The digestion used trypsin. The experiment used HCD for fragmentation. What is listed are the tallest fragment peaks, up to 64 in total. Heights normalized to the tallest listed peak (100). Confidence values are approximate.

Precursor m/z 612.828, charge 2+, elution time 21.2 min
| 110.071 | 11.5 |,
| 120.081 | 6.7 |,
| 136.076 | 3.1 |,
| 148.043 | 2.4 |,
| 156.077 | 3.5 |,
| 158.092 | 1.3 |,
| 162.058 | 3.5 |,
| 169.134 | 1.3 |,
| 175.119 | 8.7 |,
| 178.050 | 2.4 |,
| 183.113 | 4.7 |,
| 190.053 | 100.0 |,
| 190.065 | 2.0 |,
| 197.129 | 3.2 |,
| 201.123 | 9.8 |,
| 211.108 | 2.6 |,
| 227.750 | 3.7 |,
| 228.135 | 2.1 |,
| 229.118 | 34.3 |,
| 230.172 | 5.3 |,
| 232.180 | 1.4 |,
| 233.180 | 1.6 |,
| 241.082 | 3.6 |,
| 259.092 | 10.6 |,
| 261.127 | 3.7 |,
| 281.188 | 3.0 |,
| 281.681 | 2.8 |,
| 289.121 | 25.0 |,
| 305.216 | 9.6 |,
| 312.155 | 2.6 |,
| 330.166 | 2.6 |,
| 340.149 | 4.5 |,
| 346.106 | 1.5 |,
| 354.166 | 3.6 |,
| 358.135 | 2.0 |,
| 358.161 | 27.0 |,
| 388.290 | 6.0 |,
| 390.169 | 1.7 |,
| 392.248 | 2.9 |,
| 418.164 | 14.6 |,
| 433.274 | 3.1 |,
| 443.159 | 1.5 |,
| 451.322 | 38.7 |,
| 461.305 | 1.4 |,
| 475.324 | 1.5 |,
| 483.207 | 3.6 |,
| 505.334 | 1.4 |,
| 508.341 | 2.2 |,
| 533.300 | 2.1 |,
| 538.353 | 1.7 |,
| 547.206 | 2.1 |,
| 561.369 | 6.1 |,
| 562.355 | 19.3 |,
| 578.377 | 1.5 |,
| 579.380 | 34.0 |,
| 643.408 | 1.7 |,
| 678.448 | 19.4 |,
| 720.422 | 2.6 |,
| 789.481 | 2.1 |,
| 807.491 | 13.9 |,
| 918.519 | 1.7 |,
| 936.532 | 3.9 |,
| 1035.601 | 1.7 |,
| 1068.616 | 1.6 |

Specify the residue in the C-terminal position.
K, lysine.

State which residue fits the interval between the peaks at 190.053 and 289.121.
The gap amounts to 99.068; the matching residue is valine (V) at residue mass 99.068.

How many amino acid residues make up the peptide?
7 residues in total.

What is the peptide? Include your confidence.
[Acetyl]-M[Oxidation]VEEVQK[TMTpro]
Confidence: 0.99

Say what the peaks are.
451.322 y1, 579.380 y2, 678.448 y3, 807.491 y4, 936.532 y5, 1035.601 y6, 190.053 b1, 289.121 b2, 418.164 b3, 547.206 b4, 561.369 y2-H2O, 562.355 y2-NH3, 789.481 y4-H2O, 918.519 y5-H2O, 354.166 b3-CH4SO, 483.207 b4-CH4SO, 162.058 a1, 261.127 a2, 390.169 a3, 201.123 int(VE-CO), 211.108 int(VE-H2O), 228.135 int(VQ), 229.118 int(VE), 241.082 int(EE-H2O), 259.092 int(EE), 340.149 int(VEE-H2O), 358.161 int(VEE), 305.216 intact tag

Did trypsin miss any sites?
It has none.

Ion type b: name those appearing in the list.
b1, b2, b3 and b4.

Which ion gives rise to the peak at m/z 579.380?
Peak m/z 579.380 -> y2: the last 2 residues (QK), charge 1+.